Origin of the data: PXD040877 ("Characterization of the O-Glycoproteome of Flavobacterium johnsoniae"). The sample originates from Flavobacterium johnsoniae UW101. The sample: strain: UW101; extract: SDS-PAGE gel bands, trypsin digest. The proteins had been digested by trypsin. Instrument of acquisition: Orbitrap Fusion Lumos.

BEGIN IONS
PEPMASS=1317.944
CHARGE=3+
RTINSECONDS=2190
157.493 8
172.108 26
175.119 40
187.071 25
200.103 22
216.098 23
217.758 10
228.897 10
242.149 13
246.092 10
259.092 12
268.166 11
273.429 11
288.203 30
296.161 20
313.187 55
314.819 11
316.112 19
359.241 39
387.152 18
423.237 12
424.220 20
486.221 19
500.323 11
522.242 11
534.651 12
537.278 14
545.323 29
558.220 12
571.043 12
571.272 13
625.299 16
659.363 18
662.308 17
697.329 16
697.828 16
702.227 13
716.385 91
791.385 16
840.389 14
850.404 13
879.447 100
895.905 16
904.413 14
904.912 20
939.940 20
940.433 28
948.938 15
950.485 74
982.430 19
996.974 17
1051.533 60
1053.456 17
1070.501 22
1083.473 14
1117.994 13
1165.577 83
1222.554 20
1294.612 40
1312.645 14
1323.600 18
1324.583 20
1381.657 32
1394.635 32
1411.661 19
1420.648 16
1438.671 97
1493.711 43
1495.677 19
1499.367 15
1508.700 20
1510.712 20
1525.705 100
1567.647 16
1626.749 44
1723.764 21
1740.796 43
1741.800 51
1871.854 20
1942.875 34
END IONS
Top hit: QALQNSTTGSHNTAVGEEALAMNTSGSENTAYGNWALR (prob. 0.99)
PTMs: none
Molecular formula: C163H255N51O62S
Share of listed intensity explained: 77%
Backbone bonds with an ion: 21 of 37
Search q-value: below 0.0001
Protein match: Trimeric autotransporter adhesin (Fjoh_2050, A5FI90)
Order not fixed by the main ion series: Q1-A2, Q4-A14, V15-A19, A21-M22
Peak identities: y1 = 175.12; y2 = 288.20; y3 = 359.24; y4 = 545.32; y5 = 659.36; y6 = 716.39; y7 = 879.45; y8 = 950.49; y9 = 1051.53; y10 = 1165.58; y11 = 1294.61; y12 = 1381.66; y13 = 1438.67; y14 = 1525.71; y15 = 1626.75; y16 = 1740.80; y18 = 1942.88; b2 = 200.10; b3 = 313.19; b14 = 1411.66; b19^2 = 948.94; y16-NH3 = 1723.76; b3-NH3 = 296.16; b4-H2O = 423.24; b4-NH3 = 424.22; b5-H2O = 537.28; b6-NH3 = 625.30; b12-NH3 = 1222.55; b13-NH3 = 1323.60; b14-NH3 = 1394.64; b14-H2O^2 = 697.33; b15-NH3 = 1493.71; b17-NH3^2 = 840.39; b18-H2O^2 = 904.41; b18-NH3^2 = 904.91; b19-H2O^2 = 939.94; b19-NH3^2 = 940.43; b20-NH3^2 = 996.97; a2 = 172.11; GE internal = 187.07; NT internal = 216.10; LQ internal = 242.15; MN internal = 246.09; EE internal = 259.09; GEE internal = 316.11; GEEA internal = 387.15; b14-H2O^2+i = 697.83; y16+i = 1741.80